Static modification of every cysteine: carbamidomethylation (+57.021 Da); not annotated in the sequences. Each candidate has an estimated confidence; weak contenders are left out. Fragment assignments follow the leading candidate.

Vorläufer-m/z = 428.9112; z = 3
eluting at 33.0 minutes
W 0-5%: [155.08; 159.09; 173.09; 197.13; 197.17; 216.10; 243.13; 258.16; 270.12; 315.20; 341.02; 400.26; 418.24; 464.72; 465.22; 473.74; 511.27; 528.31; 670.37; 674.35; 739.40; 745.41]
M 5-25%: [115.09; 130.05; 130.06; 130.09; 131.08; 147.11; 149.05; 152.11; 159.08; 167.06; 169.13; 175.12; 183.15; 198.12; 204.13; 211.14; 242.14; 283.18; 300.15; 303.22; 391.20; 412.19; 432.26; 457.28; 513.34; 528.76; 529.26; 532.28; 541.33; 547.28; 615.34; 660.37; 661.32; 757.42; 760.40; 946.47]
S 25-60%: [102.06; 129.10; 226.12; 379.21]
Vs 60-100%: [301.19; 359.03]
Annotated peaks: 102.06: immonium E, 129.10: y1-H2O, 130.09: y1-NH3, 147.11: y1, 204.13: y2, 216.10: int SAG, 283.18: y3-H2O, 300.15: int LGE, 301.19: y3, 400.26: y4, 457.28: y5, 513.34: a5, 528.31: y6, 541.33: b5, 615.34: y7, 670.37: b6, 739.40: b7-H2O
Likeliest peptide: KLGELESAGVPGK
Probability: 99%
Mods: none | Formula: C56H97N15O19 | Theoretical neutral mass: 1283.7085 Da | Intensity explained: 36% | Cleavages seen: 8 of 12 | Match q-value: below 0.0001 | Organism: Chlamydomonas reinhardtii | Measured neutral mass: 1283.712 Da | Stretches of unproven order: K1-L5
Probably co-isolated: LPQWVENDRK [z=3] - 211.14: b2, 418.24: y3, 532.28: y4, 661.32: y5, 760.40: y6, 946.47: y7

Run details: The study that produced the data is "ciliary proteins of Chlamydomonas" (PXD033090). The sample was obtained from Chlamydomonas reinhardtii. The study asks how different transition zone proteins control the protein composition of cilia in Chlamydomonas reinhardtii. Cilia were isolated from wild type and three transition zone mutants (tctn1, cep290, nphp4) and profiled by label-free proteomics. Digest: trypsin. MS instrument: Q Exactive HF | fragmentation: HCD.